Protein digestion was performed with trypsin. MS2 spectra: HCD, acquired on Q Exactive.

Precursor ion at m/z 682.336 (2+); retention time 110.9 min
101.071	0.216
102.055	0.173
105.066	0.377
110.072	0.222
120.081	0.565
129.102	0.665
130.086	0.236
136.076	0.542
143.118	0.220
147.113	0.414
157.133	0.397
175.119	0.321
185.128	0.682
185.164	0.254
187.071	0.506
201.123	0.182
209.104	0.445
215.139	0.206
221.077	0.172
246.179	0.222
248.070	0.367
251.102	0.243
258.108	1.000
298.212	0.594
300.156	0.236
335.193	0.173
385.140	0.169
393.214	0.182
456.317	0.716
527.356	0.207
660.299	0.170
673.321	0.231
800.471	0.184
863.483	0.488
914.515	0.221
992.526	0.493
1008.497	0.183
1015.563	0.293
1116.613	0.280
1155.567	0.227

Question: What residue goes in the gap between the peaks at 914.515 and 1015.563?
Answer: For a gap of 101.048, the match is threonine (T), with residue mass 101.048.

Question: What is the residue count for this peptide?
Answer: 12 residues in total.

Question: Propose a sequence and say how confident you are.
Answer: SC[+57.0215]TTNC[+57.0215]LAPIVK - 0.99

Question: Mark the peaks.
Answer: y_1 147.11, y_2 246.18, y_4 456.32, y_5 527.36, y_7 800.47, y_8 914.52, y_9 1015.56, y_10 1116.61, b_2 248.07, y_1-H2O 129.10, y_1-NH3 130.09

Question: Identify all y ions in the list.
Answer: y1, y2, y4, y5, y7, y8, y9 and y10.